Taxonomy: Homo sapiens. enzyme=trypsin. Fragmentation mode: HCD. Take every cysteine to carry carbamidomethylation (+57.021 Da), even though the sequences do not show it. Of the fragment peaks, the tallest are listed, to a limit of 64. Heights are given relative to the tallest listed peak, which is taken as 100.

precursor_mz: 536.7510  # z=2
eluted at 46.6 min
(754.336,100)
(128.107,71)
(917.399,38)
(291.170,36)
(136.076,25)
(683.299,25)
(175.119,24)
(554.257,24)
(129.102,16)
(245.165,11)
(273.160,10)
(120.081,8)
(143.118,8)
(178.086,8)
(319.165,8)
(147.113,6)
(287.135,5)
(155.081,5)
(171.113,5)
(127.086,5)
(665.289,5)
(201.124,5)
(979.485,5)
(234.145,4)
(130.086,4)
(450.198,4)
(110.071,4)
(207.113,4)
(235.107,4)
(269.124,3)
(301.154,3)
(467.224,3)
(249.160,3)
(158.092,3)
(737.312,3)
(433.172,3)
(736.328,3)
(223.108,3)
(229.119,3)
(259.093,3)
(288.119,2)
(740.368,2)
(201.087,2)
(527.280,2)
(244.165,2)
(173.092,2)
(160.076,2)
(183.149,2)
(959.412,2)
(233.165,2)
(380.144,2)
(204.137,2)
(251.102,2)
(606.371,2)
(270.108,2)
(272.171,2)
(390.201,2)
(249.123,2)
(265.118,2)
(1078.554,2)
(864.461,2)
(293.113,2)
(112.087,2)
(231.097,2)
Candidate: (ac)-LYAESYER - high
Precursor error: +0.1 ppm | Share of listed intensity explained: 74% | Source protein: Phosphoglucomutase-like protein 5 (PGM5, Q15124) | Measured neutral mass: 1071.487 Da | Stretches of unproven order: Y6-E7
Identified fragments: 175.119 (y1), 467.224 (y3), 554.257 (y4), 683.299 (y5), 754.336 (y6), 917.399 (y7), 319.165 (b2), 390.201 (b3), 158.092 (y1-NH3), 287.135 (y2-NH3), 450.198 (y3-NH3), 665.289 (y5-H2O), 736.328 (y6-H2O), 737.312 (y6-NH3), 301.154 (b2-H2O), 128.107 (a1), 291.170 (a2), 173.092 (internal AE-CO), 201.087 (internal AE), 207.113 (internal YA-CO), 223.108 (internal SY-CO), 235.107 (internal YA), 251.102 (internal SY), 265.118 (internal YE-CO), 270.108 (internal AES-H2O), 288.119 (internal AES), 293.113 (internal YE), 380.144 (internal ESY), 112.087 (immonium R-NH3), 136.076 (immonium Y)